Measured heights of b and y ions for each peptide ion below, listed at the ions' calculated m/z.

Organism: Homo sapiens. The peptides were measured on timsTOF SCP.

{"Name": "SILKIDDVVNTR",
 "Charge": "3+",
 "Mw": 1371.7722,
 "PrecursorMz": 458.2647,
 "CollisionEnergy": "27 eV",
 "ms2": [[352.190, 27, "y6^2+"], [390.210, 61, "y3"], [489.278, 100, "y4"], [530.293, 97, "y9^2+"], [555.386, 41, "b5"], [586.835, 56, "y10^2+"], [588.346, 49, "y5"], [670.413, 49, "b6"], [703.373, 44, "y6"], [785.440, 33, "b7"], [818.400, 97, "y7"], [931.484, 23, "y8"]]}

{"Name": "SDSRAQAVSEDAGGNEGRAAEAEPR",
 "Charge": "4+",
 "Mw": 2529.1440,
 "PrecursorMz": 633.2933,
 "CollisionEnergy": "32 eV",
 "ms2": [[272.172, 22, "y2"], [323.151, 4, "b6^2+"], [358.670, 30, "b7^2+"], [408.204, 21, "b8^2+"], [446.199, 20, "b4"], [451.720, 22, "b9^2+"], [472.251, 34, "y4"], [478.749, 21, "y9^2+"], [543.270, 24, "y10^2+"], [573.755, 20, "b11^2+"], [600.292, 14, "y11^2+"], [601.294, 22, "y5"], [609.273, 28, "b12^2+"], [628.803, 25, "y12^2+"], [637.784, 14, "b13^2+"], [645.295, 29, "b6"], [657.313, 100, "y13^2+"], [672.331, 17, "y6"], [692.832, 38, "y14^2+"], [716.332, 40, "b7"], [743.368, 16, "y7"], [750.345, 64, "y15^2+"], [814.867, 47, "y16^2+"], [815.401, 14, "b8"], [858.383, 44, "y17^2+"], [902.433, 8, "b9"], [907.917, 19, "y18^2+"], [943.435, 18, "y19^2+"], [1029.957, 17, "b21^2+"], [1146.502, 11, "b11"]]}

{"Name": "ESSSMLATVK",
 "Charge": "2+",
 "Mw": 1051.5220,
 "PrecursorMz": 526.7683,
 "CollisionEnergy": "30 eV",
 "ms2": [[347.229, 100, "y3"], [418.266, 56, "y4"], [531.350, 65, "y5"], [662.391, 57, "y6"], [706.308, 22, "b7"], [749.423, 45, "y7"], [836.455, 35, "y8"], [923.487, 21, "y9"]]}

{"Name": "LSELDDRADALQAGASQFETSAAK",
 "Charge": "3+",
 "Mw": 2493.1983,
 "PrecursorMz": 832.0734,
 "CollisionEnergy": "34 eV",
 "ms2": [[218.150, 45, "y2"], [289.187, 43, "y3"], [330.166, 21, "b3"], [376.219, 35, "y4"], [441.222, 39, "y8^2+"], [477.267, 48, "y5"], [484.738, 42, "y9^2+"], [520.256, 57, "y10^2+"], [543.757, 50, "b10^2+"], [548.767, 47, "y11^2+"], [558.277, 8, "b5"], [584.286, 55, "y12^2+"], [600.299, 42, "b11^2+"], [606.309, 37, "y6"], [648.315, 20, "y13^2+"], [664.328, 100, "b12^2+"], [699.847, 80, "b13^2+"], [704.857, 34, "y14^2+"], [728.357, 42, "b14^2+"], [740.376, 42, "y15^2+"], [753.378, 8, "y7"], [763.876, 39, "b15^2+"], [807.392, 57, "b16^2+"], [829.405, 4, "b7"], [833.408, 16, "y17^2+"], [871.421, 27, "b17^2+"], [881.436, 39, "y8"], [968.468, 40, "y9"], [1039.505, 26, "y10"], [1060.000, 47, "b20^2+"], [1086.506, 14, "b10"], [1096.527, 33, "y11"], [1147.548, 52, "y22^2+"], [1167.564, 15, "y12"], [1191.064, 15, "y23^2+"], [1199.590, 47, "b11"], [1327.649, 36, "b12"]]}

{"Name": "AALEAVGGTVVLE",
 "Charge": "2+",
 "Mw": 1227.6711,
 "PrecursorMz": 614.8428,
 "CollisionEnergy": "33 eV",
 "ms2": [[256.166, 82, "b3"], [261.145, 68, "y2"], [360.213, 39, "y3"], [385.208, 45, "b4"], [456.245, 91, "b5"], [459.281, 30, "y4"], [555.314, 100, "b6"], [612.335, 35, "b7"], [617.350, 5, "y6"], [669.357, 24, "b8"], [674.372, 40, "y7"], [770.404, 46, "b9"], [773.440, 41, "y8"], [844.477, 30, "y9"], [869.473, 100, "b10"], [968.541, 14, "b11"], [973.520, 34, "y10"]]}

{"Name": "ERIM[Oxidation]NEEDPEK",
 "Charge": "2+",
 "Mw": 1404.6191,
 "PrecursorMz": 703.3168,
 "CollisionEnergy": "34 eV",
 "ms2": [[373.208, 100, "y3"], [488.235, 39, "y4"], [546.270, 54, "b4"], [617.278, 52, "y5"], [660.313, 43, "b5"], [746.320, 30, "y6"], [789.356, 50, "b6"], [918.399, 45, "b7"], [1033.426, 82, "b8"], [1259.521, 6, "b10"]]}

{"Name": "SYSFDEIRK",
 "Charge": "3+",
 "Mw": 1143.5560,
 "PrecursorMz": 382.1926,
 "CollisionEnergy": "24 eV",
 "ms2": [[251.103, 31, "b2"], [303.214, 51, "y2"], [330.687, 56, "y5^2+"], [338.135, 43, "b3"], [404.222, 27, "y6^2+"], [416.298, 43, "y3"], [447.738, 54, "y7^2+"], [529.269, 35, "y8^2+"], [545.341, 40, "y4"], [660.367, 100, "y5"], [807.436, 50, "y6"], [894.468, 20, "y7"]]}

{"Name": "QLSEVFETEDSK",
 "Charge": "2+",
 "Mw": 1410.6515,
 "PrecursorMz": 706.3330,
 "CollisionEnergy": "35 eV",
 "ms2": [[234.145, 57, "y2"], [349.172, 94, "y3"], [458.225, 59, "b4"], [478.214, 64, "y4"], [557.293, 52, "b5"], [579.262, 59, "y5"], [708.305, 100, "y6"], [855.373, 49, "y7"], [954.441, 75, "y8"], [1083.484, 28, "y9"], [1170.516, 54, "y10"]]}

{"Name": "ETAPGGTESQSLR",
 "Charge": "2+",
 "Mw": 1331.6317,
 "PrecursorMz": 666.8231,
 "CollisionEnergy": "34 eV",
 "ms2": [[231.098, 61, "b2"], [375.235, 46, "y3"], [399.187, 43, "b4"], [456.209, 54, "b5"], [503.294, 40, "y4"], [590.326, 58, "y5"], [719.368, 36, "y6"], [820.416, 18, "y7"], [877.437, 45, "y8"], [934.459, 45, "y9"], [1031.512, 100, "y10"], [1102.549, 33, "y11"]]}

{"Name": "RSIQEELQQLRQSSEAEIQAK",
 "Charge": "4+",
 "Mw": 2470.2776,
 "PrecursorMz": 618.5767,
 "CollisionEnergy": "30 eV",
 "ms2": [[307.666, 54, "b5^2+"], [346.208, 40, "y3"], [357.224, 21, "b3"], [372.188, 78, "b6^2+"], [428.730, 46, "b7^2+"], [459.293, 52, "y4"], [485.283, 34, "b4"], [556.788, 39, "b9^2+"], [588.335, 100, "y5"], [614.326, 55, "b5"], [623.823, 52, "y11^2+"], [659.372, 42, "y6"], [680.365, 35, "y12^2+"], [743.368, 51, "b6"], [744.394, 55, "y13^2+"], [788.415, 31, "y7"], [808.424, 47, "y14^2+"], [842.442, 53, "b14^2+"], [856.452, 33, "b7"], [864.966, 33, "y15^2+"], [906.964, 43, "b15^2+"], [929.487, 36, "y16^2+"], [942.482, 52, "b16^2+"], [984.511, 34, "b8"]]}

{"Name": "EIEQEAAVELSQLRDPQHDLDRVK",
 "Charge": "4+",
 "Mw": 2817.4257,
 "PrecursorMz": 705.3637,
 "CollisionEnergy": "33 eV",
 "ms2": [[243.134, 18, "b2"], [372.177, 17, "b3"], [402.282, 27, "y3"], [500.235, 20, "b4"], [517.309, 25, "y4"], [554.299, 100, "y9^2+"], [629.278, 22, "b5"], [630.393, 2, "y5"], [700.315, 14, "b6"], [745.420, 15, "y6"], [746.405, 28, "y12^2+"], [771.352, 24, "b7"], [810.434, 22, "y13^2+"], [853.950, 28, "y14^2+"], [882.479, 23, "y7"], [910.492, 30, "y15^2+"], [975.014, 36, "y16^2+"], [1024.548, 23, "y17^2+"], [1060.066, 29, "y18^2+"], [1095.585, 25, "y19^2+"], [1160.106, 22, "y20^2+"], [1199.579, 3, "b11"], [1345.199, 2, "y23^2+"]]}